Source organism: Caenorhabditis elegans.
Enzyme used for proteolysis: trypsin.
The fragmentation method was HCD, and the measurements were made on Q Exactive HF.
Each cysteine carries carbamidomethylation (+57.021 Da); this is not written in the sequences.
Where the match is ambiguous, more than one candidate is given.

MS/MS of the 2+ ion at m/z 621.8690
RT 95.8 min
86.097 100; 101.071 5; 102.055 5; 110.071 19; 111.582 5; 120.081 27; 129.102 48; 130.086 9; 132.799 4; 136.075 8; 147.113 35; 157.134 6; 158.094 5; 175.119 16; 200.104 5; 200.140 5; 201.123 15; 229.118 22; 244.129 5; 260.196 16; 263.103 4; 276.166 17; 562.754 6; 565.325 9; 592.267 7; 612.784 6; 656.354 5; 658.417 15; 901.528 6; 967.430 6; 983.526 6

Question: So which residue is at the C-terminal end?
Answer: K = lysine.

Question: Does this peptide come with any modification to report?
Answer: Modifications to report: none.

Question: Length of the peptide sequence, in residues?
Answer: Residues: 11.

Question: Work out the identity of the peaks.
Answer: y1 +K (147.113), y2 +L (260.196), y6 (658.417), y8 +DK (901.528), y10^2 +DI (565.325), b2 +ID (229.118), b6 (656.354), b9 +VVE (983.526), y1-H2O (129.102), y1-NH3 (130.086), a2 (201.123), int. KA (200.140), int. DK (244.129), L/I immonium (86.097), E immonium (102.055)

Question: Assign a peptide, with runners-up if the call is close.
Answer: IDIDKAVVELK
How sure: very high, 99%